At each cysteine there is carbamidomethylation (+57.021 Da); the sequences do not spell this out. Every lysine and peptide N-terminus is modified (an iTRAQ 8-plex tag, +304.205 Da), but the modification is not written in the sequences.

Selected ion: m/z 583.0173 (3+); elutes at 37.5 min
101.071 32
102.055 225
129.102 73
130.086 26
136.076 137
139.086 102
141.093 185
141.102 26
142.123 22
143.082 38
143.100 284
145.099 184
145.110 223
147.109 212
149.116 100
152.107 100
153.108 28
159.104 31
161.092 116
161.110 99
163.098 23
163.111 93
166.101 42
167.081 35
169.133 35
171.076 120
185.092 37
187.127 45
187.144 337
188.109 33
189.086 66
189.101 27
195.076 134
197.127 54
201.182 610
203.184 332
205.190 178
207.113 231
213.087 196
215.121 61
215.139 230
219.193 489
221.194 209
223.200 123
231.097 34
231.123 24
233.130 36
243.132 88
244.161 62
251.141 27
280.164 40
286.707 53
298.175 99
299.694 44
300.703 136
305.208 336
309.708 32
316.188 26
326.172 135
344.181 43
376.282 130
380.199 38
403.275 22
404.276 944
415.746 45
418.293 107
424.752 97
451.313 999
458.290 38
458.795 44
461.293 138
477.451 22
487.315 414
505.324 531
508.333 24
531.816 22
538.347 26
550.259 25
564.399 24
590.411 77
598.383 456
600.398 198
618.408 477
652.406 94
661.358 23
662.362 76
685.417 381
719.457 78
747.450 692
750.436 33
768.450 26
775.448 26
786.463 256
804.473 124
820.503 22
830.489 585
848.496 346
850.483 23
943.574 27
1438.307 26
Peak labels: {"102.055": "immonium E", "161.092": "TS-CO internal", "171.076": "TS-H2O internal", "187.144": "TL-CO internal", "189.086": "TS internal", "197.127": "TL-H2O internal", "213.087": "ET-H2O internal", "215.139": "TL internal", "231.097": "ET internal", "243.132": "LE internal", "299.694": "y2++", "305.208": "cleaved tag", "344.181": "TLE internal", "376.282": "a1", "404.276": "b1", "451.313": "y1", "487.315": "b2-H2O", "505.324": "b2", "590.411": "a3", "598.383": "y2", "600.398": "b3-H2O", "618.408": "b3", "685.417": "y3", "719.457": "a4", "747.450": "b4", "768.450": "y4-H2O", "786.463": "y4", "820.503": "a5", "830.489": "b5-H2O", "848.496": "b5", "943.574": "b6-H2O"}
Sequences that fit:
1. VTLETLTSFK, confident, 99%
Mods: only the fixed ones | Theoretical neutral mass: 1746.0389 Da | Explained intensity: 57% | Cleavages seen: 9 of 9 | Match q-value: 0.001 | Observed mass: 1746.030 Da

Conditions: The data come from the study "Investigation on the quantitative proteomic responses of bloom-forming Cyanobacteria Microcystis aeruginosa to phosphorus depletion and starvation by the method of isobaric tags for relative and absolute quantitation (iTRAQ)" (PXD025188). Sample from Microcystis aeruginosa. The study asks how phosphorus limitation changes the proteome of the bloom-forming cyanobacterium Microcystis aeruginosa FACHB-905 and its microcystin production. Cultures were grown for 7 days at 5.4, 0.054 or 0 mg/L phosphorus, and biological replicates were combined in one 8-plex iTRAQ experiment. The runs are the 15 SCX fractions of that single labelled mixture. Sample details: strain: FACHB-905; material: cells; medium: BG-11 with varied phosphorus; time: 7 days; mixed conditions: phosphorus 5.4 mg/L (2 replicates), 0.054 mg/L (3 replicates), 0 mg/L (3 replicates); fraction: SCX fraction 6. Cleaved with trypsin. Acquisition: HCD on Q Exactive HF.